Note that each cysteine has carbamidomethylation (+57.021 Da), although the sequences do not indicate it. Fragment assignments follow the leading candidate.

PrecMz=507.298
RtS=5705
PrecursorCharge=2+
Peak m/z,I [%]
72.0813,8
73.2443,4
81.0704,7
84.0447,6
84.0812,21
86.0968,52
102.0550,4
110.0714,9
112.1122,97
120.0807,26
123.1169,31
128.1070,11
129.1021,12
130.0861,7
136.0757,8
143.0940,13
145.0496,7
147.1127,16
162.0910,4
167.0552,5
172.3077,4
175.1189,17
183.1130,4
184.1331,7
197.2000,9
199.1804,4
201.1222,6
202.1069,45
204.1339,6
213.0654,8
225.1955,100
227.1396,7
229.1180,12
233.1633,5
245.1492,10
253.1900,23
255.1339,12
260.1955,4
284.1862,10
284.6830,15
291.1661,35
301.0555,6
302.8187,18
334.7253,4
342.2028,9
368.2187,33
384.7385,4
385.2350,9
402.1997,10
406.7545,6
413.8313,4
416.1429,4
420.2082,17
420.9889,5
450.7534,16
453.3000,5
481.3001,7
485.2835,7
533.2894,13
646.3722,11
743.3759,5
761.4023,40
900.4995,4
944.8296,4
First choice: not identified
Measured neutral mass: 1012.581 Da

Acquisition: Organism: Mus musculus. Recorded for this sample: strain: C57BL/6; material: jejunum enterocytes. Proteins were digested with trypsin. Frag. method: HCD.